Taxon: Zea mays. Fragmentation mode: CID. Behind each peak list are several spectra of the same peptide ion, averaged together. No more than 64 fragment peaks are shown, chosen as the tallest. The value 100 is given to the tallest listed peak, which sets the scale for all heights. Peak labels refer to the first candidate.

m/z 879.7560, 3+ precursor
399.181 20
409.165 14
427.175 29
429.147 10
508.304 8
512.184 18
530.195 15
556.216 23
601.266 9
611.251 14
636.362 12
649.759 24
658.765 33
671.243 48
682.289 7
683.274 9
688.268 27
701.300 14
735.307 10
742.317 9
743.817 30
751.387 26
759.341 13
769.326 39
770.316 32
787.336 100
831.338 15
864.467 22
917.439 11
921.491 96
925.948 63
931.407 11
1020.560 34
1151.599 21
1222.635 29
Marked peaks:
508.304	y4
636.362	y5
751.387	y6
864.467	y7
921.491	y8
1020.560	y9
1151.599	y10
1222.635	y11
925.948	y17++
688.268	b6
787.336	b7
917.439	y17-NH3++
427.175	b4-NH3
556.216	b5-NH3
671.243	b6-NH3
769.326	b7-H2O
770.316	b7-NH3
759.341	a7
429.147	internal PC(cam)GN
530.195	internal PC(cam)GNT
Best candidate: QESVEDVPC(cam)GNTVAMVGLDQFITK [90%]
Chemical formula: C112H181N29O40S2; Intensity explained: 74%